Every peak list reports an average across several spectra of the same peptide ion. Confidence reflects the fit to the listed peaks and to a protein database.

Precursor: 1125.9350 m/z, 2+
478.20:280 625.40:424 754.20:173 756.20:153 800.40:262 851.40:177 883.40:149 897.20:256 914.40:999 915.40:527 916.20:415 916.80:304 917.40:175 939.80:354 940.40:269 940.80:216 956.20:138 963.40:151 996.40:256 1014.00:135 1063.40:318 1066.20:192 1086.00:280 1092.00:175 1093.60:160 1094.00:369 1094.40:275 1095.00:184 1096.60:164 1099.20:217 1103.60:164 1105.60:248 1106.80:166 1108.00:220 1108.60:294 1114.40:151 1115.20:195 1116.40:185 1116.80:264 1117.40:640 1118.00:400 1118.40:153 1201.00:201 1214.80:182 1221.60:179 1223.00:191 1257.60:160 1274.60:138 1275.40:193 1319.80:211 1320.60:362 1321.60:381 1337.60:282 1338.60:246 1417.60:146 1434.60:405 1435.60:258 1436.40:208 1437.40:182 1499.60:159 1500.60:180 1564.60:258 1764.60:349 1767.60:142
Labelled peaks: 478.20 (y(4)) | 625.40 (y(5)) | 754.20 (y(6)) | 914.40 (y(7)) | 1274.60 (y(10)) | 1434.60 (y(11)) | 1764.60 (y(14)) | 939.80 (y(15)(2+)) | 1337.60 (b(11)) | 996.40 (y(8)-17) | 1417.60 (y(11)-17) | 800.40 (b(7)-17) | 1221.60 (b(10)-17) | 1320.60 (b(11)-17) | 1117.40 (parent-18(2+)) | 915.40 (y(7) iso1) | 1338.60 (b(11) iso1) | 1435.60 (y(11) iso1)
Candidate peptides:
1) MIEISNEC[+57.0215]M[+15.9949]NVC[+57.0215]EM[+15.9949]GMDR: 0.80
2) MIEISNEC[+57.0215]M[+15.9949]NVC[+57.0215]EMGM[+15.9949]DR: 0.10

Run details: Taxonomy: Danio rerio. Fragment ions were generated by CID. Fragment tolerance: 0.5 m/z.